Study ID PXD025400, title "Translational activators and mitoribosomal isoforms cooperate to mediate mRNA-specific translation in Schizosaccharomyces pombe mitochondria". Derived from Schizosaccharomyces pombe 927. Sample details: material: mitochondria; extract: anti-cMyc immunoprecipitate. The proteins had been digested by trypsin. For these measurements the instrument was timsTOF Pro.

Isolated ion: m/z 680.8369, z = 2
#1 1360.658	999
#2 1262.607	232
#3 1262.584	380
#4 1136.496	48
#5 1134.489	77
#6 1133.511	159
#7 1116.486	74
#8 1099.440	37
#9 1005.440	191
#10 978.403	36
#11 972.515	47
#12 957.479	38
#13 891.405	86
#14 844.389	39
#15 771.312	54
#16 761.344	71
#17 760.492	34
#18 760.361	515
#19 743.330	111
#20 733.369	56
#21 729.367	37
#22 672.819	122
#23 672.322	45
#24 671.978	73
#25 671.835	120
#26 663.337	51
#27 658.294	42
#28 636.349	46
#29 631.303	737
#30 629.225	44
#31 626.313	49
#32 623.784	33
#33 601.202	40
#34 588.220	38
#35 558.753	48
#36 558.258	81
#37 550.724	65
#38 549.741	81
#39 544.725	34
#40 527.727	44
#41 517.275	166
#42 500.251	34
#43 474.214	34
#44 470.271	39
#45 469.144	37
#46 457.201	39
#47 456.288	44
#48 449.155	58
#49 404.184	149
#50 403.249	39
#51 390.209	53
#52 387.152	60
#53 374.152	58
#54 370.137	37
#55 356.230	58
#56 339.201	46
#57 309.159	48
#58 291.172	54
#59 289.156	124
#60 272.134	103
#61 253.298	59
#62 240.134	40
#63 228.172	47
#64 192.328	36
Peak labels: 404.184 y3 +DNR | 517.275 y4 +L | 760.361 y6 +QD | 891.405 y7 +M | 1005.440 y8 +N | 1133.511 y9 +Q | 631.303 y10++ +K | 228.172 b2 +VK | 356.230 b3 +Q | 470.271 b4 +N | 729.367 b6 +MQ | 844.389 b7 +D | 957.479 b8 +L | 272.134 y2-NH3 | 500.251 y4-NH3 | 743.330 y6-NH3 | 1116.486 y9-NH3 | 558.258 y9-H2O++ | 339.201 b3-NH3 | 671.835 p-H2O++ | 672.322 p-NH3++ | 1360.658 p | 374.152 int. QNM
Assignment: VKQNMQDLDNR
Est. probability: 99%
Mass error: +2.0 ppm
Share of listed intensity explained: 60%
Backbone bonds with an ion: 8 of 10
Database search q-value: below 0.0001
Protein match: Protein yop1 (yop1, Q9UU91)
Protein positions: 7-17
Observed mass: 1359.659 Da